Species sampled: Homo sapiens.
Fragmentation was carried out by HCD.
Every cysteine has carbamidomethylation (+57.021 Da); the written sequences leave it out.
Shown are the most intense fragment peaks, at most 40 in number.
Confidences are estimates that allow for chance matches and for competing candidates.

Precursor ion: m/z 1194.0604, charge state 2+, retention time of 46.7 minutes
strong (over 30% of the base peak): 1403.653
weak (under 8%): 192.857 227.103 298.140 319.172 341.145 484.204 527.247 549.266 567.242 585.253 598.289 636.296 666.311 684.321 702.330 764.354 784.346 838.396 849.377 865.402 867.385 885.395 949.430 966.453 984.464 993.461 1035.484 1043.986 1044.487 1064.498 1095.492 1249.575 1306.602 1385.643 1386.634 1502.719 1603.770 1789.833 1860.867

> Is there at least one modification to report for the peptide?
No, none.

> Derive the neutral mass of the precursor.
The value is 2386.106 Da, the product of (m/z − 1.00728) and 2.

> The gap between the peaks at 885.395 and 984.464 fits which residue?
Difference 99.069, in line with valine (V) (residue mass 99.068).

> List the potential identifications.
VSNPEAGETVPGGQAQTGASTESGR (confident)

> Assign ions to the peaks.
227.103,internal PE
298.140,internal PEA
319.172,y3
341.145,internal NPE
484.204,internal PEAGE
527.247,b5
549.266,y5
585.253,internal PEAGET
598.289,b6
636.296,y6
702.330,y15 2+
764.354,y8
784.346,b8
865.402,y9
867.385,b9-H2O
885.395,b9
966.453,b10-H2O
984.464,b10
993.461,y10
1043.986,y22 2+
1044.487,y22 2+ isotope
1064.498,y11
1249.575,y13
1306.602,y14
1385.643,y15-H2O
1386.634,y15-NH3
1403.653,y15
1502.719,y16
1603.770,y17
1789.833,y19
1860.867,y20

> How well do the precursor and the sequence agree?
The m/z calculates to 1194.0571, so the error is +2.8 ppm.